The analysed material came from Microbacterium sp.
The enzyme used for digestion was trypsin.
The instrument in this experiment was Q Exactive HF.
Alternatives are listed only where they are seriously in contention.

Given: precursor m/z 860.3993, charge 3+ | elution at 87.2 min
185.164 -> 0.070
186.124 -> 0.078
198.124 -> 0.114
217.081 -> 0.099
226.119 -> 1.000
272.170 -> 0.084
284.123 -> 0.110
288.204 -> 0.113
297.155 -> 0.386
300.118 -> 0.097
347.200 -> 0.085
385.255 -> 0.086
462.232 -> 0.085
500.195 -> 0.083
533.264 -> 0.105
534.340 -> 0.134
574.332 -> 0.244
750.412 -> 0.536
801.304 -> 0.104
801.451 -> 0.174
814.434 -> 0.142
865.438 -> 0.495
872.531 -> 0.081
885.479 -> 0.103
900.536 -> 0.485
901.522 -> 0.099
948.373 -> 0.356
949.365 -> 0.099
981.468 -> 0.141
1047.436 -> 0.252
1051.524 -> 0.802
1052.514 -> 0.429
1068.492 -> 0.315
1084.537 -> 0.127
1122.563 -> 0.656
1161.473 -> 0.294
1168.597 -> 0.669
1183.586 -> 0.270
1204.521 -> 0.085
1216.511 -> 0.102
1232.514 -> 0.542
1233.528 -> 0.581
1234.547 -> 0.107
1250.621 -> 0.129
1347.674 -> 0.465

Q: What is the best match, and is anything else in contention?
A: DTSGTHSDFVNAPQAWDSEFVIR, probability 0.99

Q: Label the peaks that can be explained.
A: {"198.124": "PQ-CO internal", "217.081": "b2", "226.119": "PQ internal", "288.204": "y2", "297.155": "APQ internal", "534.340": "y4", "750.412": "y6", "801.304": "b8", "865.438": "y7", "948.373": "b9", "1047.436": "b10", "1051.524": "y8", "1122.563": "y9", "1161.473": "b11", "1204.521": "a12", "1232.514": "b12", "1233.528": "b12 isotope", "1250.621": "y10", "1347.674": "y11"}

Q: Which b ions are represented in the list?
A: b2, b8, b9, b10, b11 and b12.

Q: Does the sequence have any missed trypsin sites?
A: No, none.

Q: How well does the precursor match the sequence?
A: With a calculated m/z of 860.3981, the error comes to +1.4 ppm.